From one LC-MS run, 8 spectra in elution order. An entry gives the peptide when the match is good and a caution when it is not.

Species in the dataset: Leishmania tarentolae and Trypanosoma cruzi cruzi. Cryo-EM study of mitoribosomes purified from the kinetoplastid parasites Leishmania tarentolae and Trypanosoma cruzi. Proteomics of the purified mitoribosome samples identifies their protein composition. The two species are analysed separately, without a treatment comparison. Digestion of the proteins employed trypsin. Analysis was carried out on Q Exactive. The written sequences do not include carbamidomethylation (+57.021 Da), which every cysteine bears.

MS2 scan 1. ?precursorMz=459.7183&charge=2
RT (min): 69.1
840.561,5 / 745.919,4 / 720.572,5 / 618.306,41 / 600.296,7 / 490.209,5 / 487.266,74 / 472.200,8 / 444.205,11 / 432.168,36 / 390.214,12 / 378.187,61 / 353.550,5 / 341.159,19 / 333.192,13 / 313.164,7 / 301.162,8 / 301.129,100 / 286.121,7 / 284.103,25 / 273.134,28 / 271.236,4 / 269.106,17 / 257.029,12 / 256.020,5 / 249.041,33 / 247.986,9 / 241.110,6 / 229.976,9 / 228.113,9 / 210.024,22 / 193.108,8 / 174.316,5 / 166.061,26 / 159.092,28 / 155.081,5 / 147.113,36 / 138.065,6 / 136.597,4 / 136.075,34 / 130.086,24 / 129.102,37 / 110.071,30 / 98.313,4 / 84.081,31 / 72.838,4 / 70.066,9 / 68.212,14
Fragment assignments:
147.113,y1 +K
333.192,y2 +W
390.214,y3 +G
487.266,y4 +P
618.306,y5 +M
378.187,y6 2+ +H
301.129,b2 +YH
432.168,b3 +M
129.102,y1-H2O
130.086,y1-NH3
273.134,a2
155.081,PG internal
241.110,HM-CO internal
269.106,HM internal
286.121,MPG internal
341.159,PGW internal
472.200,MPGW internal
70.066,imm P
84.081,imm K-NH3
110.071,imm H
136.075,imm Y
159.092,imm W
Proposed peptides:
  YHMPGWK, near certain
Formula: C44H59N11O9S
Matched intensity: 72%
Measured neutral mass: 917.422 Da
Residues the ladder does not order: none

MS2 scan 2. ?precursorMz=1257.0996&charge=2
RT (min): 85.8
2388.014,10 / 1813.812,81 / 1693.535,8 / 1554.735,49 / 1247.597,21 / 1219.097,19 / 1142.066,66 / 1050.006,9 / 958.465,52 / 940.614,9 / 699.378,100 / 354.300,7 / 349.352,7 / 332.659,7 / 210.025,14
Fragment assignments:
699.378,y7
958.465,y10 +SGD
1050.006,y21 2+
1142.066,y23 2+ +AI
1554.735,b16
1813.812,b19 +SGD
1219.097,b25 2+
1247.597,prec-H2O 2+
Proposed peptides:
  GGDAIPASSRETLPSDSGDGPARLEG with an M+1 precursor, toss-up
Measured neutral mass: 2512.185 Da (M+1 peak)

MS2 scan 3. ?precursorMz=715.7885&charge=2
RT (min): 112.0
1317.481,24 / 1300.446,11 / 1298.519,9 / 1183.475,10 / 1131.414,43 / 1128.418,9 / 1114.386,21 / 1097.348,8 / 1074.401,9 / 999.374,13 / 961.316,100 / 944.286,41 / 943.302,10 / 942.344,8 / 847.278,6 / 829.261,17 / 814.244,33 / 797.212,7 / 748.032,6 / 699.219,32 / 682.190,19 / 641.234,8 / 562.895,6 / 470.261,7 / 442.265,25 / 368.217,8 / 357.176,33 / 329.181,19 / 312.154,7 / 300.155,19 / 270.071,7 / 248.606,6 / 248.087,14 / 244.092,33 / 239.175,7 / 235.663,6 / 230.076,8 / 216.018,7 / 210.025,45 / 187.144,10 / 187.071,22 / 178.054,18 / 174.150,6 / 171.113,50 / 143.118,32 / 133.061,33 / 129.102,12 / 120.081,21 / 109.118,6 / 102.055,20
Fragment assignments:
133.061,y1 +N
248.087,y2 +D
699.219,y6
814.244,y7 +D
961.316,y8 +F
1074.401,y9 +I
1131.414,y10 +G
1317.481,y12 +GE
171.113,b2 +LG
300.155,b3 +E
357.176,b4 +G
470.261,b5 +I
1183.475,b11
1298.519,b12 +D
230.076,y2-H2O
682.190,y6-NH3
797.212,y7-NH3
943.302,y8-H2O
944.286,y8-NH3
1114.386,y10-NH3
1300.446,y12-NH3
143.118,a2
329.181,a4
442.265,a5
187.071,GE internal
244.092,GEG internal
102.055,imm E
120.081,imm F
Proposed peptides:
  LGEGIFDANDEDN with a sodium ion in place of a proton (+21.982 Da); the site is not settled, very likely
From protein: Uncharacterized protein (C3747_104g17, A0A2V2WFY8)
Species: Trypanosoma cruzi
Measured neutral mass: 1429.562 Da

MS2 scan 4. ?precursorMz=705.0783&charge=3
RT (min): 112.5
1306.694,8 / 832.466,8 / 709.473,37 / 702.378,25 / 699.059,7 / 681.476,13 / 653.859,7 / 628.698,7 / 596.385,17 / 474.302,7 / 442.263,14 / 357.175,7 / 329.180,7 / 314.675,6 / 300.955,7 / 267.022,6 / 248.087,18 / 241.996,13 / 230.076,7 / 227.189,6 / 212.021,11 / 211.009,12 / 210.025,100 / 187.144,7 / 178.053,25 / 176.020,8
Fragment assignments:
474.302,y4
1306.694,y11
653.859,y11 2+
702.378,y12 2+ +P
596.385,b5
709.473,b6 +L
681.476,a6
699.059,prec-NH3 3+
Proposed peptides:
  VRNLLLPPTYLDKDSIVR with an M+1 precursor, very likely
Formula: C96H162N26O27
Matched intensity: 31%
From protein: Uncharacterized protein (C3747_28g9, A0A2V2X531)
Species: Trypanosoma cruzi
Measured neutral mass: 2112.213 Da (M+1 peak)
Residues the ladder does not order: V1-L5, P8-D14, S15-R18

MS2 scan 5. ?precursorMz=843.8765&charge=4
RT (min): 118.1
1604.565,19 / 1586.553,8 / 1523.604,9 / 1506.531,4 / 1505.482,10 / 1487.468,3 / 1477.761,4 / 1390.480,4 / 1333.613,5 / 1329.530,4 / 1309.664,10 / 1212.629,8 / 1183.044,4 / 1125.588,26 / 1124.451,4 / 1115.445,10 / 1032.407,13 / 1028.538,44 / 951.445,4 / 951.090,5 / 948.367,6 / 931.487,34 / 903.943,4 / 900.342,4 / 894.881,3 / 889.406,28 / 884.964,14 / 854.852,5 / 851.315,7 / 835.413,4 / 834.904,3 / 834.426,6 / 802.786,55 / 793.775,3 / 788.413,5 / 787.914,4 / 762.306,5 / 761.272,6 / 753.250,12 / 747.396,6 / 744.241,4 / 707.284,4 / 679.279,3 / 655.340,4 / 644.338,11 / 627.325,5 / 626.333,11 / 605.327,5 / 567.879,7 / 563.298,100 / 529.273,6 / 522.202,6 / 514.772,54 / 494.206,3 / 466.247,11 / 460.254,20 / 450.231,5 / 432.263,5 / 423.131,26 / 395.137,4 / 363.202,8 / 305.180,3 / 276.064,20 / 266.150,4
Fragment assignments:
305.180,y3 +SAK
605.327,y7
747.396,y9 +AA
834.426,y10 +S
931.487,y11 +P
466.247,y11 2+
1028.538,y12 +P
514.772,y12 2+
1125.588,y13 +P
563.298,y13 2+
1212.629,y14 +S
1309.664,y15 +P
655.340,y15 2+
1477.761,y17 +PA
787.914,y18 2+ +P
884.964,y20 2+ +PP
1183.044,y25 2+
1333.613,y28 2+ +PGF
276.064,b2 +CD
423.131,b3 +F
522.202,b4 +V
707.284,b6 +GQ
1390.480,b12
1505.482,b13 +D
1604.565,b14 +V
1487.468,b13-H2O
1586.553,b14-H2O
395.137,a3
494.206,a4
266.150,PPA internal
363.202,PPPA internal
450.231,PPAPS internal
460.254,PPPPA internal
788.413,y18 2+ isotope
Proposed peptides:
  CDFVGQPGFNDDDVPPPPAPSPPPSAASAAASAK plus a calcium ion in place of two protons (+37.947 Da), site not determined, very likely
Measured neutral mass: 3371.477 Da

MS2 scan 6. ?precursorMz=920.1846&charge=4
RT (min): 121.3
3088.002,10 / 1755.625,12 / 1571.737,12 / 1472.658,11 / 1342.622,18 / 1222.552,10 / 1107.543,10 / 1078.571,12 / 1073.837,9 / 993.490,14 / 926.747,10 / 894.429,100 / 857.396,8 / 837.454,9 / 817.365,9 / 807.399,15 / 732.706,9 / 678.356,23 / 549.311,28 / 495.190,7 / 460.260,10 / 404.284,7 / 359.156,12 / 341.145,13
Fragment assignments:
549.311,y5
678.356,y6 +E
807.399,y7 +E
894.429,y8 +S
993.490,y9 +V
1107.543,y10 +N
1222.552,y11 +D
1472.658,y13 +SY
1571.737,y14 +V
1073.837,y29 3+
359.156,b4
857.396,b24 3+
1342.622,b25 2+ +N
341.145,b4-H2O
Proposed peptides:
  VGDSVASGDTWCKVETDKAVVSYDNVSEEGFVAR with an M+1 precursor, very likely
Formula: C157H242N42O58S
Matched intensity: 75%
Measured neutral mass: 3676.709 Da (M+1 peak)
Residues the ladder does not order: V1-S4, A6-V20, S22-Y23, G30-R34

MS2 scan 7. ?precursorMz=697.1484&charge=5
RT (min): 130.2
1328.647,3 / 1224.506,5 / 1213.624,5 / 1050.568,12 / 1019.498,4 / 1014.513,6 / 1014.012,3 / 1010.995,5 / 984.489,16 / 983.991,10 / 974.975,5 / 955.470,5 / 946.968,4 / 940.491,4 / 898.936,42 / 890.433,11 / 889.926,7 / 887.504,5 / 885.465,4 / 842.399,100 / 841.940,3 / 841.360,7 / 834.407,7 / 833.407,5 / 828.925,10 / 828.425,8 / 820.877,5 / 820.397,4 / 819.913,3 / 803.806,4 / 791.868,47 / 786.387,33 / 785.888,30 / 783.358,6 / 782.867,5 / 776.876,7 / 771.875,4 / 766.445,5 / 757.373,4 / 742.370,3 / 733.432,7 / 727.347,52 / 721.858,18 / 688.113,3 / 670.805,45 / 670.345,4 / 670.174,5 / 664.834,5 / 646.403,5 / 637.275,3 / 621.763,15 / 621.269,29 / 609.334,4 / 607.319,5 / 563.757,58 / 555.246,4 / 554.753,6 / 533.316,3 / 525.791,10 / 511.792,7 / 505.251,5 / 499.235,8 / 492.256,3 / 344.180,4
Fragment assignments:
637.275,y5
841.360,y7 +GF
499.235,y8 2+ +R
563.757,y9 2+ +E
621.269,y10 2+ +D
670.805,y11 2+ +V
727.347,y12 2+ +L
791.868,y13 2+ +E
842.399,y14 2+ +T
898.936,y15 2+ +L
955.470,y16 2+ +L
983.991,y17 2+ +G
1019.498,y18 2+ +A
533.316,b5
646.403,b6 +I
733.432,b7 +S
887.504,b9 +PG
1050.568,b10 +Y
525.791,b10 2+
1213.624,b11 +Y
607.319,b11 2+
1328.647,b12 +N[+0.9840]
664.834,b12 2+
721.858,b13 2+ +N
757.373,b14 2+ +A
505.251,b14 3+
785.888,b15 2+ +G
1014.012,b19 2+
828.425,b23 3+
554.753,y9-H2O 2+
555.246,y9-NH3 2+
1224.506,y10-NH3
782.867,y13-H2O 2+
783.358,y13-NH3 2+
889.926,y15-H2O 2+
890.433,y15-NH3 2+
946.968,y16-NH3 2+
974.975,y17-H2O 2+
1010.995,y18-NH3 2+
776.876,b15-H2O 2+
833.407,b16-H2O 2+
940.491,b18-H2O 2+
344.180,LTE internal
786.387,b15 2+ isotope
984.489,y17 2+ isotope
1014.513,b19 2+ isotope
Proposed peptides:
  LKGPHISPGYYN[+0.9840]NAGLLTELVDERGFCNTSR with an M+2 precursor, very likely
  LKGPHISPGYYNN[+0.9840]AGLLTELVDERGFCNTSR with an M+2 precursor, long shot
Formula: C152H235N43O49S
Matched intensity: 88%
Measured neutral mass: 3480.706 Da (M+2 peak)
Residues the ladder does not order: L1-H5, P8-G9, G25-F26, C27-R31

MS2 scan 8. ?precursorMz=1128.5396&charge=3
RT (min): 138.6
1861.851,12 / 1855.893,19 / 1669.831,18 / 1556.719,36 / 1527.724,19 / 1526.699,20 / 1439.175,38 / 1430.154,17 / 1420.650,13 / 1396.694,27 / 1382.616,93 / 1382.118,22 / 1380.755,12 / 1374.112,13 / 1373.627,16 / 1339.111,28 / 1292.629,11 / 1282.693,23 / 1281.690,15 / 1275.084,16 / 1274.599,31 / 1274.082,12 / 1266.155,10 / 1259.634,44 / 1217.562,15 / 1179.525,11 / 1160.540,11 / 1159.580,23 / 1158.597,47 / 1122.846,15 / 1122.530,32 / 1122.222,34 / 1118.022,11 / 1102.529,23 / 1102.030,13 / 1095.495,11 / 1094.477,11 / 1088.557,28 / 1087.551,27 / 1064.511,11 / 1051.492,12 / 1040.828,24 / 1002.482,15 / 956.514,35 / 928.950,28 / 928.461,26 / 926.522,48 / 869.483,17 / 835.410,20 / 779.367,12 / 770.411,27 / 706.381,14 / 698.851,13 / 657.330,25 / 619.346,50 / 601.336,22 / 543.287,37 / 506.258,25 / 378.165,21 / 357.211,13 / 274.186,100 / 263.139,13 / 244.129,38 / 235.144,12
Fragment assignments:
274.186,y2 +VR
543.287,y5 +PGD
657.330,y6 +N
770.411,y7 +L
869.483,y8 +V
956.514,y9 +S
1087.551,y10 +M
1158.597,y11 +A
1259.634,y12 +T
1396.694,y13 +H
698.851,y13 2+
1556.719,y14 +C
1669.831,y15 +L
1855.893,y16 +W
928.461,y16 2+
1102.030,y19 2+ +TFV
1274.082,y22 2+ +NDD
1382.118,y24 2+ +SE
263.139,b2 +VY
378.165,b3 +D
506.258,b4 +K
619.346,b5 +L
706.381,b6 +S
835.410,b7 +E
1179.525,b10 +NDD
1526.699,b13 +TFV
1373.627,y24-NH3 2+
1430.154,y25-NH3 2+
601.336,b5-H2O
235.144,a2
244.129,DK internal
357.211,DKL internal
1088.557,y10 isotope
1102.529,y19 2+ isotope
1382.616,y24 2+ isotope
Proposed peptides:
  VYDKLSENDDTFVWLCHTAMSVLNPGDVR with an M+2 precursor, near certain
Formula: C148H225N39O48S2
Matched intensity: 64%
Measured neutral mass: 3382.597 Da (M+2 peak)
Residues the ladder does not order: V1-Y2, N8-D10, T11-V13, P25-D27, V28-R29